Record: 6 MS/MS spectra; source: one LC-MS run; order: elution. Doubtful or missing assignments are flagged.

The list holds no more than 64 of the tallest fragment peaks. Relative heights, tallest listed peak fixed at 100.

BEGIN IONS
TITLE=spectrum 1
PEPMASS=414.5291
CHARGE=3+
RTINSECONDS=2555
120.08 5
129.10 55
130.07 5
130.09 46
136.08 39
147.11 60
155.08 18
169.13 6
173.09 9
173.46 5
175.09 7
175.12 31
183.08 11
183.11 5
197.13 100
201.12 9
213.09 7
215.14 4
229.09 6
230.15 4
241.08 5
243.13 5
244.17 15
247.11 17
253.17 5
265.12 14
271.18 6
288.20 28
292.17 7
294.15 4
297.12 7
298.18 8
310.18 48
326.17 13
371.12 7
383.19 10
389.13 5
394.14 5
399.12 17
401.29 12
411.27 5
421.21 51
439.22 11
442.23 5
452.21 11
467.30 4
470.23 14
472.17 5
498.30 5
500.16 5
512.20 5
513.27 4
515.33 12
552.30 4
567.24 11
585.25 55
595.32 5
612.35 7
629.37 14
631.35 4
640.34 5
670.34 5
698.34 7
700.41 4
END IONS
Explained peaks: nothing assigned
Best candidate: unassigned

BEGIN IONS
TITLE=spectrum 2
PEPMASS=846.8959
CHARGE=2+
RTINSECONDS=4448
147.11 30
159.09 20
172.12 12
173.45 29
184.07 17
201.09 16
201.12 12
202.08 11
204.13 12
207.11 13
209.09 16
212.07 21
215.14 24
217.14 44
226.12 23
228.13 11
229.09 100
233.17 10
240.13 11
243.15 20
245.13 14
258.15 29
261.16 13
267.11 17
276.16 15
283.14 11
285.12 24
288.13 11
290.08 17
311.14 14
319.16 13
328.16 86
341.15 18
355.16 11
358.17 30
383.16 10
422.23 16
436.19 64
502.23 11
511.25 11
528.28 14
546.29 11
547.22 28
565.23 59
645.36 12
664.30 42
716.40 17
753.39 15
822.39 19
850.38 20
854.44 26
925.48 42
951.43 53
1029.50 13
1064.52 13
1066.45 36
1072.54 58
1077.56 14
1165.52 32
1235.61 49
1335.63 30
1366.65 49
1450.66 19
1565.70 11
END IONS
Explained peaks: nothing assigned
Best candidate: unidentified
Part of the spectrum fits: NNVMYFATYTGREK (2+, m/z 847.41): y1 147.11, b2 229.09, y2 276.16, b3 328.16, y6 753.39, y7 854.44, y8 925.48, y9 1072.54, y10 1235.61, y11 1366.65

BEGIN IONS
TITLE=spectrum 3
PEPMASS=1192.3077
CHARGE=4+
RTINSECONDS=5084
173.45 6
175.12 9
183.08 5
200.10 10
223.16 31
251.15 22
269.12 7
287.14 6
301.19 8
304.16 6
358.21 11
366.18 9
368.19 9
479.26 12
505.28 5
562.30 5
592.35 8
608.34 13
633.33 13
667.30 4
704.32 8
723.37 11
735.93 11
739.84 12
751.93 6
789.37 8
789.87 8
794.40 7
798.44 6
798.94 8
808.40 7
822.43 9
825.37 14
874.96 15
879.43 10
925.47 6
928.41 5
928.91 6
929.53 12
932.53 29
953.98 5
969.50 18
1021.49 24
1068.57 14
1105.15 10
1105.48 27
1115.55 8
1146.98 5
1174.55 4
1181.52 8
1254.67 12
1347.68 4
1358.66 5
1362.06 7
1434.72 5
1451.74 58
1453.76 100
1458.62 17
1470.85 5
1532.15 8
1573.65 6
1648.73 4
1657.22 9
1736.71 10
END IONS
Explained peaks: nothing assigned
Best candidate: no peptide assigned

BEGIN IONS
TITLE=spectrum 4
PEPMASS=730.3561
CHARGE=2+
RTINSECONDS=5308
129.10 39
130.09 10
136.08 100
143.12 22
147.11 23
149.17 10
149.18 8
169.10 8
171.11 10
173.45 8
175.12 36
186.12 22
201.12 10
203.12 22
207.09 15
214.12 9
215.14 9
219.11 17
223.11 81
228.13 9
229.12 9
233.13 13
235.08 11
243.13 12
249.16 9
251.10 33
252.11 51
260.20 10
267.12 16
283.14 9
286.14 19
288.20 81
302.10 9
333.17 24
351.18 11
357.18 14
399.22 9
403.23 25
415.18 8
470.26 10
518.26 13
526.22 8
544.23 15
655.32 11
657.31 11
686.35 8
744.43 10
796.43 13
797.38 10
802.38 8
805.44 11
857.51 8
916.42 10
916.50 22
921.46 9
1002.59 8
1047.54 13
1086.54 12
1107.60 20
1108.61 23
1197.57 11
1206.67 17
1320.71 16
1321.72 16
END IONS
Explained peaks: nothing assigned
Best candidate: unassigned
Part of the spectrum fits: HNVSYILIDDIR (2+, m/z 729.39): y1 175.12, b2 252.11, y2 288.20, b3 351.18, y3 403.23, y4 518.26, y6 744.43, y7 857.51, y9 1107.60, y10 1206.67, y11 1320.71

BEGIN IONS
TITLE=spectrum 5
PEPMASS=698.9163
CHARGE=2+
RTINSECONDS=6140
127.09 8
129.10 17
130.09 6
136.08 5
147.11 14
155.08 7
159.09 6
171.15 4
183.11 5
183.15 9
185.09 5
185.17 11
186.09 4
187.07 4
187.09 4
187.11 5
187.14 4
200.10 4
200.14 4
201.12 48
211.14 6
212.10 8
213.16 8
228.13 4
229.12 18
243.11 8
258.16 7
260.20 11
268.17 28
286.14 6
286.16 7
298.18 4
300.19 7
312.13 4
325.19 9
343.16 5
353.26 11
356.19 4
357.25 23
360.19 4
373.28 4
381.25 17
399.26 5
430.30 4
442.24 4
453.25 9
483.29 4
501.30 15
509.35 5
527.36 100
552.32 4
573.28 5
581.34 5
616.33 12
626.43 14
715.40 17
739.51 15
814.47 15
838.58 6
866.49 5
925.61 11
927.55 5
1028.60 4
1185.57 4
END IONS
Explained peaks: nothing assigned
Best candidate: no confident match
Part of the spectrum fits: DLGGQSVLVPGLLK (2+, m/z 698.41): y1 147.11, b2 229.12, y2 260.20, b3 286.14, b4 343.16, y3 373.28, y4 430.30, y5 527.36, y6 626.43, y7 739.51, y8 838.58, y9 925.61

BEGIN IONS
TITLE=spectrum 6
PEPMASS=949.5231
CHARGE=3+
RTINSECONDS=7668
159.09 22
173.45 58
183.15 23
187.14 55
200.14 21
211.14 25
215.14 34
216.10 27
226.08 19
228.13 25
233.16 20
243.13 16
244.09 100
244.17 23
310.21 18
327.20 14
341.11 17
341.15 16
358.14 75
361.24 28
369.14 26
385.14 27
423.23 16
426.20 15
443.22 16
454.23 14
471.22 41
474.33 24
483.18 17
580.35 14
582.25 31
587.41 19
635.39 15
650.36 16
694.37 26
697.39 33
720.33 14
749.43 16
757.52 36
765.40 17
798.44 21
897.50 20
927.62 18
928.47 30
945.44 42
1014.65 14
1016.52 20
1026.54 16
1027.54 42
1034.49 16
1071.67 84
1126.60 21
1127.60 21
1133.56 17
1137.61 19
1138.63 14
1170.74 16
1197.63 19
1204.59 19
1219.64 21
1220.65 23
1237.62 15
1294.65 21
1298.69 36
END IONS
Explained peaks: nothing assigned
Best candidate: none found
Part of the spectrum fits: NENIVLTAHINPDGDAVGSGLGLLLTLK (3+, m/z 948.85): b2 244.09, b3 358.14, y3 361.24, b4 471.22, y4 474.33, y5 587.41, y7 757.52, y9 927.62, y10 1014.65, y11 1071.67, y12 1170.74, b11 1219.64

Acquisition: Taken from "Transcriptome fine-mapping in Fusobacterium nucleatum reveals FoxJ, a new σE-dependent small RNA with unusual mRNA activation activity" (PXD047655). Derived from Fusobacterium nucleatum subsp. nucleatum ATCC 23726. Conditions of this sample: strain: ATCC 23726; material: cells; genome: NZ_CP028109.1. Proteins were cut into peptides with trypsin. Fragment spectra were generated by HCD and measured on Orbitrap Fusion.